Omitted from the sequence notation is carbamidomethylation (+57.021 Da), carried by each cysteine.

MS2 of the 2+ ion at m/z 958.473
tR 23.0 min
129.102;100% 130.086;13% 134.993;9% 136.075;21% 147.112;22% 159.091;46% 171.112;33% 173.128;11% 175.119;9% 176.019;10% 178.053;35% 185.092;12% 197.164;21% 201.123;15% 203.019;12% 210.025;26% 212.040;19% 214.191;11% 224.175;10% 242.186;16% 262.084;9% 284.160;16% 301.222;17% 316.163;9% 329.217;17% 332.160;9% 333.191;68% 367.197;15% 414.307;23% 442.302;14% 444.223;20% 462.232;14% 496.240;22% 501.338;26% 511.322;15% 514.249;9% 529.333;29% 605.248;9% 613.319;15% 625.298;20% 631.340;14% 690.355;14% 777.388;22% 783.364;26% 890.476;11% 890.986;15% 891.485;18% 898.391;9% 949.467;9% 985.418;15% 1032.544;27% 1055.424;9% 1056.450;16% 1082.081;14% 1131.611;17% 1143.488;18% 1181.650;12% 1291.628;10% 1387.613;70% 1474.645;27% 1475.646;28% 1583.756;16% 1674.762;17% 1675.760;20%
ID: KISLSPFSASDSAYEWK [confident]
PTMs: none; Molecular formula: C88H130N20O28; Cleavages seen: 12 of 16; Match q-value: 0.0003; Neutral mass: 1914.931 Da; Order not shown by the fragments: K1-I2, P6-F7, S8-A9, S12-A13
Annotation: 129.102 -> y1-H2O, 130.086 -> y1-NH3, 136.075 -> imm(Y), 147.112 -> y1, 159.091 -> imm(W), 173.128 -> int IS-CO, 185.092 -> int SP, 201.123 -> int IS, 214.191 -> a2, 224.175 -> b2-H2O, 242.186 -> b2, 301.222 -> a3, 316.163 -> y2-NH3, 329.217 -> b3, 332.160 -> int SPF, 333.191 -> y2, 414.307 -> a4, 442.302 -> b4, 444.223 -> y3-H2O, 462.232 -> y3, 501.338 -> a5, 511.322 -> b5-H2O, 529.333 -> b5, 625.298 -> y4, 783.364 -> y6, 898.391 -> y7, 949.467 -> parent-H2O²⁺, 985.418 -> y8, 1143.488 -> y10, 1387.613 -> y12, 1474.645 -> y13, 1475.646 -> y13 iso1, 1583.756 -> b15, 1674.762 -> y15, 1675.760 -> y15 iso1

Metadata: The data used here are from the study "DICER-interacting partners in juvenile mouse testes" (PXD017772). The specimen is from Mus musculus. Sample details: material: testis lysate; time: 17-18 days postpartum; treatment: anti-DICER immunoprecipitation; extract: immunoprecipitate, on-bead trypsin digest. Digested with trypsin. Instrument used: Q Exactive HF-X. Fragmentation used: HCD.